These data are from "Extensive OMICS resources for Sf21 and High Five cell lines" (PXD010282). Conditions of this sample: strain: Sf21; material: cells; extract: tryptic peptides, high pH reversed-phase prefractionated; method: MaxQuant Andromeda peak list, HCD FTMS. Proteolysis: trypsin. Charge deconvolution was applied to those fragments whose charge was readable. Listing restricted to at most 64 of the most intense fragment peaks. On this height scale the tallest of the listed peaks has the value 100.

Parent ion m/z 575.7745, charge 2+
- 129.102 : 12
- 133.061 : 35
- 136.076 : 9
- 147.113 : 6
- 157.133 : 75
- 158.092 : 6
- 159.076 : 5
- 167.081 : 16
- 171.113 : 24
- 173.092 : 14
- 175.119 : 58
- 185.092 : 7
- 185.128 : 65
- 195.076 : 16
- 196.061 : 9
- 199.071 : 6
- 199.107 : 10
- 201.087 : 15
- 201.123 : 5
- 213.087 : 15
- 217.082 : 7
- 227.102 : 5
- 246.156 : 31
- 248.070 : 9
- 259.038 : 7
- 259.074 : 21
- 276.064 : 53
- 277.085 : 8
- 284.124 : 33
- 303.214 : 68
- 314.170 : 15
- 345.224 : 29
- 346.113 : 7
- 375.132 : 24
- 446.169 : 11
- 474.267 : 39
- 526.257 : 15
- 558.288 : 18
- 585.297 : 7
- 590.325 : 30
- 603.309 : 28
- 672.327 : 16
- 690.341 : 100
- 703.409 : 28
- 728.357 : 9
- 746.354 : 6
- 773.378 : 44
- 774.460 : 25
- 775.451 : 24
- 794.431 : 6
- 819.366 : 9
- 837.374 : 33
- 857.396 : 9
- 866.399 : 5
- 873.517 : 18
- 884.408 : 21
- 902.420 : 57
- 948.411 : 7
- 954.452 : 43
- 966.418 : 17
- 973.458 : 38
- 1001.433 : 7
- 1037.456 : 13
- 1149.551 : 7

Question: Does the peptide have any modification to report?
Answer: Yes, the following: oxidation on M4.

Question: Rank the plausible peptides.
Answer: LAEM[Oxidation]SEEVAR - very high

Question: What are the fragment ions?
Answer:
* 157.13 = a2
* 158.09 = y1-NH3
* 175.12 = y1
* 185.13 = b2
* 246.16 = y2
* 314.17 = b3
* 345.22 = y3
* 474.27 = y4
* 585.30 = y5-H2O
* 603.31 = y5
* 672.33 = y6-H2O
* 690.34 = y6
* 773.38 = y7-CH4SO
* 819.37 = y7-H2O
* 837.37 = y7
* 902.42 = y8-CH4SO
* 948.41 = y8-H2O
* 966.42 = y8
* 973.46 = y9-CH4SO
* 1037.46 = y9

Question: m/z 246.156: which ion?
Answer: The peak at m/z 246.156 is the ion y2, which here means the last 2 residues (AR), charge 1+.

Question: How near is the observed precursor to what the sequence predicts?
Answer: The error is +0.7 ppm relative to the theoretical m/z of 575.7741.